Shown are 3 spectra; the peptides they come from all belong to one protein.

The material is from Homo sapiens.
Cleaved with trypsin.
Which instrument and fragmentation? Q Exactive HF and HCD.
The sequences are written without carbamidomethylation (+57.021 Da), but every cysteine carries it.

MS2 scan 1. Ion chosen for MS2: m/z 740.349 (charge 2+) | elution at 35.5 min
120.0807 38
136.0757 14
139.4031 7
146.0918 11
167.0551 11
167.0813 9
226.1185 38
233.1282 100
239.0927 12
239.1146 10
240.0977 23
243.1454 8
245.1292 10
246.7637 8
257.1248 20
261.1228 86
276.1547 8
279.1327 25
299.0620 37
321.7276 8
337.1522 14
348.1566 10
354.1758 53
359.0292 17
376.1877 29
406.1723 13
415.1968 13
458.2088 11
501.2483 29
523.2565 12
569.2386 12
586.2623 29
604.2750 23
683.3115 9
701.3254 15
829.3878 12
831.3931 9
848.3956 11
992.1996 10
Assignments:
279.1327  y2
376.1877  y3
523.2565  y4
257.1248  b2
354.1758  b3
604.2750  b5
701.3254  b6
829.3878  b7
261.1228  y2-H2O
239.1146  b2-H2O
240.0977  b2-NH3
337.1522  b3-NH3
586.2623  b5-H2O
683.3115  b6-H2O
226.1185  int QP
245.1292  int FP
348.1566  int PSY
501.2483  int PQQF
120.0807  imm. F
136.0757  imm. Y
Best match: QQPSYPQQFPYP
Match confidence: 99%
Alternatives: -

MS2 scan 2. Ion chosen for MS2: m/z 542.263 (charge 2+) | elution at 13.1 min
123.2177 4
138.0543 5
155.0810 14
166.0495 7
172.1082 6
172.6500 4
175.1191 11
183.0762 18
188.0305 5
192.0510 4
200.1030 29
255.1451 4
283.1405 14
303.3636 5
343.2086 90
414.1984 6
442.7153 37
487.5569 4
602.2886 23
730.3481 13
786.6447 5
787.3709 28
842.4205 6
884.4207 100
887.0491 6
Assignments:
175.1191  y1
343.2086  y3
602.2886  y6
730.3481  y7
787.3709  y8
884.4207  y9
442.7153  y9(2+)
200.1030  b2
183.0762  b2-NH3
172.1082  a2
155.0810  int PG
283.1405  int QPG
Best match: AQPGQGSDPAR
Match confidence: 99%
Alternatives: -

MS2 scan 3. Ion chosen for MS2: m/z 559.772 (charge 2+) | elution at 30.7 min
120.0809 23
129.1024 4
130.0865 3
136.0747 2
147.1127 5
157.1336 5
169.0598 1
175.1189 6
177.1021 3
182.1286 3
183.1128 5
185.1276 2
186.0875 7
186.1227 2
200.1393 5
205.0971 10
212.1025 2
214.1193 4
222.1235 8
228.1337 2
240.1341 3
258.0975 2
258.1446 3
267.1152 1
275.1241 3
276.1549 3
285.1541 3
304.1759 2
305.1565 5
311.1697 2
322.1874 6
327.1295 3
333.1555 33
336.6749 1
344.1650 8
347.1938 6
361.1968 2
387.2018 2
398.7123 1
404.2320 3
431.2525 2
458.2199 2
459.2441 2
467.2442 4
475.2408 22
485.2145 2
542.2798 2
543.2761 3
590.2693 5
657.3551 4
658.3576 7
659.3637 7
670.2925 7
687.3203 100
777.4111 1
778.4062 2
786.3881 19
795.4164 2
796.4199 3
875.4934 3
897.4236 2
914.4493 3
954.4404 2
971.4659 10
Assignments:
175.1189  y1
361.1968  y2
475.2408  y3
590.2693  y4
687.3203  y5
344.1650  y5(2+)
786.3881  y6
914.4493  y7
971.4659  y8
205.0971  b2
333.1555  b3
670.2925  y5-NH3
897.4236  y7-NH3
954.4404  y8-NH3
177.1021  a2
186.0875  int GQ
200.1393  int QV-CO
228.1337  int QV
285.1541  int GQV
327.1295  int PDN
120.0809  imm. F
Best match: FGQVPDNWR
Match confidence: 99%
Alternatives: -

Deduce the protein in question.
Lysyl oxidase homolog 1 (LOXL1, Q08397).

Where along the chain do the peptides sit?
AQPGQGSDPAR (28-38), FGQVPDNWR (121-129), QQPSYPQQFPYP (169-180).

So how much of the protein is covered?
They cover 32 of 574 residues (6%).